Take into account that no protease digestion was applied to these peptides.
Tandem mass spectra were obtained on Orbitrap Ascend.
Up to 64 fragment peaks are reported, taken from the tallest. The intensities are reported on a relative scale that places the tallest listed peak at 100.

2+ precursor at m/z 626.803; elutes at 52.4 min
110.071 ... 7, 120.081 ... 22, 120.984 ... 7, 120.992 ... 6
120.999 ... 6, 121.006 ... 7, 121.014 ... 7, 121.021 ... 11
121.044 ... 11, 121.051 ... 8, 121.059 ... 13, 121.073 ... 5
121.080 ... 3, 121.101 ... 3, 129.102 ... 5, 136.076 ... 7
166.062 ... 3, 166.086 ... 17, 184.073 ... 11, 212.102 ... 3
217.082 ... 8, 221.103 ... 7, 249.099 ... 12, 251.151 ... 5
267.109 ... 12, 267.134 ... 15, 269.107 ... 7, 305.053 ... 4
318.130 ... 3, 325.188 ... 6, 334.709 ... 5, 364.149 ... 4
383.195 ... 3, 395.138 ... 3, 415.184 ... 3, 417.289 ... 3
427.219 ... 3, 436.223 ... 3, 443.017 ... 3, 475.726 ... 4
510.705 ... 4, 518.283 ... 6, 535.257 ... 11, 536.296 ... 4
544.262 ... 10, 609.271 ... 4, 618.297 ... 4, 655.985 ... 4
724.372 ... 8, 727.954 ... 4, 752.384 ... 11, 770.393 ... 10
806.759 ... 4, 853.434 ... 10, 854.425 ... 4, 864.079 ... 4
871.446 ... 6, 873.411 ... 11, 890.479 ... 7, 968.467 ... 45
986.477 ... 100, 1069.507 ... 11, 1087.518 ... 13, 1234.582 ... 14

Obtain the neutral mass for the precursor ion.
From (m/z − 1.00728) × 2 we get 1251.591 Da.

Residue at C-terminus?
Phenylalanine [F].

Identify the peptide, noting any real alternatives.
1. EHIRYATDTF (confident)

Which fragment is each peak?
Imm-H 110.07, Imm-F 120.08, Imm-Y 136.08, y1 166.09, TD internal 217.08, b2-H2O 249.10, HI internal 251.15, b2 267.11, y2 267.13, TDT internal 318.13, y3-H2O 364.15, b7-H2O++ 427.22, b7++ 436.22, b4-H2O 518.28, b9-H2O++ 535.26, b4 536.30, b9++ 544.26, b6-H2O 752.38, b6 770.39, b7-H2O 853.43, b7-NH3 854.43, b7 871.45, y7 873.41, b8-H2O 968.47, b8 986.48, b9-H2O 1069.51, b9 1087.52

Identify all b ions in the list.
b2, b4, b6, b7, b8 and b9.

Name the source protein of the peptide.
COP9 signalosome complex subunit 3 (COPS3, Q9UNS2), residues 91 to 100.

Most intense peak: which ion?
Peak at m/z 986.477, assigned b8: the first 8 residues (EHIRYATD), charge 1+.